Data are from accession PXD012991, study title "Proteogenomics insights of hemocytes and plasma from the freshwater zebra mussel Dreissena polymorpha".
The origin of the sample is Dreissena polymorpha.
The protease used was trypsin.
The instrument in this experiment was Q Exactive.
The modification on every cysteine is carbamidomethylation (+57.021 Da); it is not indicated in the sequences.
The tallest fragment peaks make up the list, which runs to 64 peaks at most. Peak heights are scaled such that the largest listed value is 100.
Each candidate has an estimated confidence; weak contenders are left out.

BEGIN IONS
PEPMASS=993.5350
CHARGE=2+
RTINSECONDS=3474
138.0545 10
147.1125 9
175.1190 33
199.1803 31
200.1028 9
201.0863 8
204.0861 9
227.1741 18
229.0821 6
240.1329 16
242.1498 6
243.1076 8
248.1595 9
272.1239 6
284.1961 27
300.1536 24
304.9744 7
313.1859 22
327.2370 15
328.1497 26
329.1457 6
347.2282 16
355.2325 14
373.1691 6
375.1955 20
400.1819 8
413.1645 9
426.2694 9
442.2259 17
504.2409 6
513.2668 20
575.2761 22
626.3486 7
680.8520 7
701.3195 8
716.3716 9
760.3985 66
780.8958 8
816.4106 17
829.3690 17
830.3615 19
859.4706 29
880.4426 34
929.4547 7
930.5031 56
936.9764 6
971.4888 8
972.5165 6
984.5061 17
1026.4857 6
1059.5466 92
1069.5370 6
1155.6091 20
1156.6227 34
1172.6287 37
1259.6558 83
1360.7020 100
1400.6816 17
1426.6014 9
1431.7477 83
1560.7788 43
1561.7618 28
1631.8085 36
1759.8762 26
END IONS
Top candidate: LIGAAEATSIEAVGKAEAER [probable]
Mods: none
Chemical formula: C84H144N24O31
Theoretical neutral mass: 1985.0429 Da
Matched intensity: 76%
Cleavages seen: 17 of 19
From protein: Band 7 domain-containing protein (DPMN_008457, A0A9D4RZP2)
Position in protein: 321-340
Observed mass: 1985.055 Da
Order not shown by the fragments: G14-K15, A18-E19
Annotation: 175.1190 (y1), 375.1955 (y3), 504.2409 (y4), 575.2761 (y5), 760.3985 (y7), 859.4706 (y8), 930.5031 (y9), 1059.5466 (y10), 1172.6287 (y11), 1259.6558 (y12), 1360.7020 (y13), 680.8520 (y13++), 1431.7477 (y14), 716.3716 (y14++), 1560.7788 (y15), 780.8958 (y15++), 1631.8085 (y16), 816.4106 (y16++), 1759.8762 (y18), 880.4426 (y18++), 936.9764 (y19++), 227.1741 (b2), 284.1961 (b3), 355.2325 (b4), 426.2694 (b5), 626.3486 (b7), 1155.6091 (y11-NH3), 199.1803 (a2), 327.2370 (a4), 984.5061 (prec-H2O++), 200.1028 (GAA internal), 201.0863 (AE internal), 242.1498 (IGA internal), 272.1239 (AAE internal), 300.1536 (EAV internal), 313.1859 (IGAA internal), 329.1457 (GAAE internal), 373.1691 (AEAT internal)